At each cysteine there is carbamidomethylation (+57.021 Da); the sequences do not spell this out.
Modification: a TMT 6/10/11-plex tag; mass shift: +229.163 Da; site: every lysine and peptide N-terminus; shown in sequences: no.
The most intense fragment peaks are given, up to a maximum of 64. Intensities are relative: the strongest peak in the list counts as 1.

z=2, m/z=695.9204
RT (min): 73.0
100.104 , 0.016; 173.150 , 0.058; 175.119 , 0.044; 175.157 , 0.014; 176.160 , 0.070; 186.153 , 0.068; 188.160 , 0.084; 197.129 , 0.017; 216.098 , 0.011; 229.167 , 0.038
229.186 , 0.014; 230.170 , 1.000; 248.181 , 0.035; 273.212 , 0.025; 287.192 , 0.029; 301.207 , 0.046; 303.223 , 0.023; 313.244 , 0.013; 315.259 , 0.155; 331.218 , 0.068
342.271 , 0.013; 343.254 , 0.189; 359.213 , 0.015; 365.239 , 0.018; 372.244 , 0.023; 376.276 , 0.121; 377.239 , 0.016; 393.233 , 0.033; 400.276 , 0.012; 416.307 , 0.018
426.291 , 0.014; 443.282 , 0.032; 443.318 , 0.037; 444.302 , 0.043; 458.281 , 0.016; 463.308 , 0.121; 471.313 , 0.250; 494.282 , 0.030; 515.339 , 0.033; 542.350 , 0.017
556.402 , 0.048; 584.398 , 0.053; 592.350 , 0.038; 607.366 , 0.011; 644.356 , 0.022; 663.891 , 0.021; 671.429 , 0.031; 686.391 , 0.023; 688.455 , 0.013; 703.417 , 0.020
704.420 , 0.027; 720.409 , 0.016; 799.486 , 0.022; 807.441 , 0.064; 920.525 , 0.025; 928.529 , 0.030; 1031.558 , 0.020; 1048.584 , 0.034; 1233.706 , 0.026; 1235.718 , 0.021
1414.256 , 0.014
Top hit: IQISQESK
ID confidence: 0.99
Chemical formula: C55[13C]8H109N13[15N]2O19
Calculated monoisotopic mass: 1389.8233 Da
Explained intensity: 65%
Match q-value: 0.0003
Explained peaks: 230.17 [cleaved tag], 471.31 [b2+], 343.25 [b1+], 315.26 [a1+], 376.28 [y1+], 463.31 [y2+], 807.44 [y5+], 584.40 [b3+], 556.40 [a3+], 592.35 [y3+], 443.32 [a2+], 1048.58 [y7+], 671.43 [b4+], 928.53 [b6+], 920.53 [y6+], 799.49 [b5+], 1031.56 [y7-NH3+], 720.41 [y4+]

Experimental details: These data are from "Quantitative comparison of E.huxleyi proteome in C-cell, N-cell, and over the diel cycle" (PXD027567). The sample was obtained from Emiliania huxleyi. Proteolytic enzyme: trypsin. These are HCD spectra acquired on Q Exactive HF.